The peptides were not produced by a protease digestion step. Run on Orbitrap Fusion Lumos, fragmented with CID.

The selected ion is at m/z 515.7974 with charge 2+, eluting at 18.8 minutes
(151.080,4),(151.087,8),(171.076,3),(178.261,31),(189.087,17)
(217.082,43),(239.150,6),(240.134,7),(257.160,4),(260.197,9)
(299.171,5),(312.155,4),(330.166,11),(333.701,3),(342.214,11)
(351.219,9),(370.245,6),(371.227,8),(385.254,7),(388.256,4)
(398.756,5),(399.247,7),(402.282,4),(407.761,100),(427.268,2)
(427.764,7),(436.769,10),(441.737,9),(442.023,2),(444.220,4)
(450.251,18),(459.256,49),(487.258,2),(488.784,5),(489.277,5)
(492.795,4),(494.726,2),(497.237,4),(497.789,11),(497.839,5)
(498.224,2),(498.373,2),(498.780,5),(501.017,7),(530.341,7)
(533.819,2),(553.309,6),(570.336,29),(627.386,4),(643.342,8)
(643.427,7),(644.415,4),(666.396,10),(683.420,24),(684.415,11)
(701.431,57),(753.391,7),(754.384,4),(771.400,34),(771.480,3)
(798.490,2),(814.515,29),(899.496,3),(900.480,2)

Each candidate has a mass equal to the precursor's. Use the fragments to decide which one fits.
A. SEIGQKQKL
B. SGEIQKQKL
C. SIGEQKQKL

A, which is SEIGQKQKL. Tally of matched b and y ions: 13 for A, 7 for B and 7 for C.

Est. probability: 0.99
Fragment matches: a_2 189.087 | b_2 217.082 | int QK 257.160 | y_2 260.197 | int IGQ 299.171 | b_3-H2O 312.155 | b_3 330.166 | y_6²⁺ 351.219 | y_3-H2O 370.245 | y_3-NH3 371.227 | int KQK 385.254 | y_3 388.256 | y_7-NH3²⁺ 399.247 | y_7²⁺ 407.761 | int IGQK 427.268 | b_8-NH3²⁺ 441.737 | b_8²⁺ 450.251 | b_5-H2O 497.237 | b_5-NH3 498.224 | y_5-NH3 627.386 | b_6 643.342 | y_5 644.415 | y_6 701.431 | b_7-H2O 753.391 | b_7 771.400 | y_7 814.515 | b_8 899.496